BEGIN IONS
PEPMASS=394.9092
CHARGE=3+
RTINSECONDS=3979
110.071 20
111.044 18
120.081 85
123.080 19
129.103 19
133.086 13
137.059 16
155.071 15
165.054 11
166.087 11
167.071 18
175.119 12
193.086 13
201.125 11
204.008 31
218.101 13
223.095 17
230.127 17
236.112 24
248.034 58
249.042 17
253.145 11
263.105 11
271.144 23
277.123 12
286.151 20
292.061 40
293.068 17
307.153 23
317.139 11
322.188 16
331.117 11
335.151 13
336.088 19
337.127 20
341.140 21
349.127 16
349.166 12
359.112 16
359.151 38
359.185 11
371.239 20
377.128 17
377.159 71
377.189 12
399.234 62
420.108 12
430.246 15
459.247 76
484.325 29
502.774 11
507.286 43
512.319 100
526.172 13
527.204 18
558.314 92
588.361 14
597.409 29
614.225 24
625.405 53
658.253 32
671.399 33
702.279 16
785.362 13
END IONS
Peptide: RELLLVHRF [99%]
Mods: none
Formula: C55H91N17O12
Calculated mass: 1181.7033 Da
Explained intensity: 41%
Backbone bonds with an ion: 7 of 8
Species: Homo sapiens
Fragment matches:
- y1 +F, 166.087
- y2 +R, 322.188
- y3 +H, 459.247
- y3^2+, 230.127
- y4 +V, 558.314
- y5 +L, 671.399
- b2 +RE, 286.151
- b3 +L, 399.234
- b4 +L, 512.319
- b5 +L, 625.405
- a3, 371.239
- a4, 484.325
- a5, 597.409
- immonium H, 110.071
- immonium F, 120.081

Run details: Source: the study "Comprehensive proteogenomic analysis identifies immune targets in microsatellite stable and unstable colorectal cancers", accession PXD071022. The sample analysed here came from Homo sapiens. Experimental condition: material: primary tumor tissue (colon); clinical group: colorectal adenocarcinoma; extract: HLA class I peptides (W6/32 immunoprecipitation). Protease: none. These spectra were measured on Orbitrap Ascend.